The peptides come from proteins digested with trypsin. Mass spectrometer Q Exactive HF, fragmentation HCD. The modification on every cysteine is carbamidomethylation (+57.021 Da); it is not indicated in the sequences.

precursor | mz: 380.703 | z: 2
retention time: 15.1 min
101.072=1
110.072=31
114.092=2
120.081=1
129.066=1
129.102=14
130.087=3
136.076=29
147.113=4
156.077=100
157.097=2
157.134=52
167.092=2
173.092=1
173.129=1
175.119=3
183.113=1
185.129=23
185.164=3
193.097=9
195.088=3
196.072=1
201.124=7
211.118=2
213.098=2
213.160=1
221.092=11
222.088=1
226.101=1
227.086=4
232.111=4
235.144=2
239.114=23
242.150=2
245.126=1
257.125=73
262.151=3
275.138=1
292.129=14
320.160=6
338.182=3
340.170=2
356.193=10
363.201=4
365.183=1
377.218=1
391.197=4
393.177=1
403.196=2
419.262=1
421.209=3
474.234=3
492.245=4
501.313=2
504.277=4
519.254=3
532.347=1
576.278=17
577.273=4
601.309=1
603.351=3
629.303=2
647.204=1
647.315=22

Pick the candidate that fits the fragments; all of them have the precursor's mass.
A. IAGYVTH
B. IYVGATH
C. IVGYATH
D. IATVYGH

Answer: A, IAGYVTH. How many b and y ions match? 9 for A, 5 for B, 5 for C and 5 for D.

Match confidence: 99%
Peaks accounted for:
m/z 101.072: AG-28 internal
m/z 110.072: imm. H
m/z 129.066: AG internal
m/z 136.076: imm. Y
m/z 156.077: y(1)
m/z 157.134: a(2)
m/z 173.129: VT-28 internal
m/z 183.113: VT-18 internal
m/z 185.129: b(2)
m/z 193.097: GY-28 internal
m/z 201.124: VT internal
m/z 221.092: GY internal
m/z 239.114: y(2)-18
m/z 242.150: b(3)
m/z 257.125: y(2)
m/z 292.129: AGY internal
m/z 320.160: GYV internal
m/z 338.182: y(3)-18
m/z 356.193: y(3)
m/z 391.197: AGYV internal
m/z 421.209: GYVT internal
m/z 504.277: b(5)
m/z 519.254: y(4)
m/z 576.278: y(5)
m/z 629.303: y(6)-18
m/z 647.315: y(6)